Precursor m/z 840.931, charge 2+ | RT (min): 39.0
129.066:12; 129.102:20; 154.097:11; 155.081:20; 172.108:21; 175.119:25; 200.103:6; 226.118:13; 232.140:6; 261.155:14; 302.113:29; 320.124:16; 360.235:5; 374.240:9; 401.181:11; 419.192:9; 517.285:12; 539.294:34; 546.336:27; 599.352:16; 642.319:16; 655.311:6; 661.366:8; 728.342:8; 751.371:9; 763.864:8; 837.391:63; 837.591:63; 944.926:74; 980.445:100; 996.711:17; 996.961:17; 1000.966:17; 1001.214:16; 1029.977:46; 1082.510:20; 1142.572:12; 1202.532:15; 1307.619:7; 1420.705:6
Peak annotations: 261.155 (y2); 374.240 (y3); 599.352 (y5); 1142.572 (y10); 155.081 (b2); 539.294 (b5); 751.371 (b7); 1082.510 (b10); 1307.619 (b12); 1420.705 (b13); 129.102 (y1-H2O)
Candidate sequences:
1. GPRLDPDTETPQLNK | fairly high
Mods: none
Chemical formula: C71H117N21O26
Calculated monoisotopic mass: 1679.8479 Da
Intensity explained: 20%
Bond coverage: 6 of 14
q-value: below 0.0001
Protein's organism: Mus musculus
Order taken from the database: G1-P2, R3-D5, P6-D7, T8-T10, P11-Q12, N14-K15

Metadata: Origin (species): Mus musculus. Sample details: material: nuclear extract; extract: GFP-trap immunoprecipitate. Enzymatic digestion was performed using trypsin. Instrument: Q Exactive HF-X; fragmentation: HCD.